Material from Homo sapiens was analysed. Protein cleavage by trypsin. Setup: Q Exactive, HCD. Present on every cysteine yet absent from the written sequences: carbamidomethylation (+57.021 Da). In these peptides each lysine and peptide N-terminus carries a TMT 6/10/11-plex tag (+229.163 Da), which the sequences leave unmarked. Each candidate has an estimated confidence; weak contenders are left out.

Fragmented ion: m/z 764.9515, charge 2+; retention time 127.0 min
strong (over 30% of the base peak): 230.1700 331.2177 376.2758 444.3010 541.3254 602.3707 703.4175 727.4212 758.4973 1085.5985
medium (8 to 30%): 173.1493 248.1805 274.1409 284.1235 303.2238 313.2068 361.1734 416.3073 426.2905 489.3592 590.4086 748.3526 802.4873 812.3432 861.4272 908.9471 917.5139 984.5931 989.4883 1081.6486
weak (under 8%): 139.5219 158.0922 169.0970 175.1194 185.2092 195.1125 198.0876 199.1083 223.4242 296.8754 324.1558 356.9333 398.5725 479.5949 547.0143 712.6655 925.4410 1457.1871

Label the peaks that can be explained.
376.2758 -> y1+ +K, 602.3707 -> y3+ +PE, 703.4175 -> y4+ +T, 802.4873 -> y5+ +V, 917.5139 -> y6+ +D, 1085.5985 -> y8+ +PA, 331.2177 -> b1+ +T, 444.3010 -> b2+ +I, 727.4212 -> b5+ +PAD, 426.2905 -> b2-H2O+, 303.2238 -> a1+, 416.3073 -> a2+, 169.0970 -> PA internal, 199.1083 -> TP internal, 284.1235 -> PAD internal, 230.1700 -> intact tag

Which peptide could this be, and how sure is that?
TIPADVTPEK (prob. 99%)